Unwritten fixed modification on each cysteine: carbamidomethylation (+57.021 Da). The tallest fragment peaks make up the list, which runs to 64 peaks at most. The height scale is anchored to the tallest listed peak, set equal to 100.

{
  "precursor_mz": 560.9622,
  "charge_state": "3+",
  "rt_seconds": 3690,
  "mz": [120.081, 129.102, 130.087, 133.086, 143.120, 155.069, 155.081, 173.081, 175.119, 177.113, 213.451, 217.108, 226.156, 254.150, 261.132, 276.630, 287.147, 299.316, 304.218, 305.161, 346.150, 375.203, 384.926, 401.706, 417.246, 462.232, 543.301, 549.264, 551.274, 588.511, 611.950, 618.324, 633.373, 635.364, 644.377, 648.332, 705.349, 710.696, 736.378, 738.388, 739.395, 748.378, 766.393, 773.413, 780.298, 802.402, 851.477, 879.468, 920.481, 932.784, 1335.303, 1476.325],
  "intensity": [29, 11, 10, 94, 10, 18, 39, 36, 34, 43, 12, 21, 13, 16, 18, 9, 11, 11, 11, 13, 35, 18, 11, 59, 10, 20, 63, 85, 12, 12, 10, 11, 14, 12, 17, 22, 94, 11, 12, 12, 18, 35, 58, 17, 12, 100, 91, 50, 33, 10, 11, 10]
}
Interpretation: IFRDFSIPGVSSAER 99%
Molecular formula: C75H117N21O23 | Monoisotopic mass: 1679.8631 Da | Precursor mass error: +1.0 ppm | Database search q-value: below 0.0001 | Source protein: Acyl-CoA dehydrogenase family member 11 (Acad11, Q80XL6) | Residues the ladder does not order: I1-S6, A13-E14
Peak identities: 175.119 (y1 +R); 375.203 (y3 +AE); 462.232 (y4 +S); 549.264 (y5 +S); 648.332 (y6 +V); 705.349 (y7 +G); 802.402 (y8 +P); 401.706 (y8++); 766.393 (b6); 879.468 (b7 +I); 748.378 (b6-H2O); 851.477 (a7); 155.081 (internal PG); 254.150 (internal PGV); 120.081 (imm. F)

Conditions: The specimen is from Mus musculus. For digestion, trypsin was used. MS instrument: Orbitrap Fusion.